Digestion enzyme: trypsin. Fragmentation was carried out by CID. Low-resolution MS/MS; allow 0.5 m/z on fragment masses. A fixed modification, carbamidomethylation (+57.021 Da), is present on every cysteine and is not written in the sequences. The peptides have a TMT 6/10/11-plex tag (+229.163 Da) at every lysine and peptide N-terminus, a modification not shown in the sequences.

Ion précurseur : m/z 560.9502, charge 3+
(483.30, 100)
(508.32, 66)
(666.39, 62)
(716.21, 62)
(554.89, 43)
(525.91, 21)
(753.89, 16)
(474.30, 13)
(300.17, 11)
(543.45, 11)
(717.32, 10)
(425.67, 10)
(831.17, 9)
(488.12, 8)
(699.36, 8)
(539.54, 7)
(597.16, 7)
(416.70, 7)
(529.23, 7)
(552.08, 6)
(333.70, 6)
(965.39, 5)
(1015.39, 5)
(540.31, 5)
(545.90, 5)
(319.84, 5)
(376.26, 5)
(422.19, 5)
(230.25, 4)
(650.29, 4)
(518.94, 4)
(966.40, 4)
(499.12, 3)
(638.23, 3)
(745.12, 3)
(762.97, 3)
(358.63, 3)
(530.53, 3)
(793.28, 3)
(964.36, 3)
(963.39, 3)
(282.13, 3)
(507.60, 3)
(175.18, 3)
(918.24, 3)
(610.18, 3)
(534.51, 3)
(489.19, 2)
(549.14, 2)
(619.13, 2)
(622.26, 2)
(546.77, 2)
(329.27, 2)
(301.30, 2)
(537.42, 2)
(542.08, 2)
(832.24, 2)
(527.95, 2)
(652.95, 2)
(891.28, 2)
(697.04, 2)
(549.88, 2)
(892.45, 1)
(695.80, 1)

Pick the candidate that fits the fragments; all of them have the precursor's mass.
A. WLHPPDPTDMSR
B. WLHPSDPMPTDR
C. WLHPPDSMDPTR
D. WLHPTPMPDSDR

B
Compare the matched b and y ions: 11 for A, 19 for B, 13 for C and 12 for D.

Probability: 99%
Ion assignments:
b6^2 483.30
y9^2 508.32
b3 666.39
y6 716.21
precursor-H2O^3 554.89
b11^2 753.89
b6-H2O^2 474.30
y6 M+1 717.32
b5^2 425.67
y7 831.17
y4 488.12
b8^2 597.16
b2 529.23
b3^2 333.70
b6 965.39
y9 1015.39
b6 M+1 966.40
a3 638.23
y6^2 358.63
y8 918.24
y4 M+1 489.19
y5 619.13
y7 M+1 832.24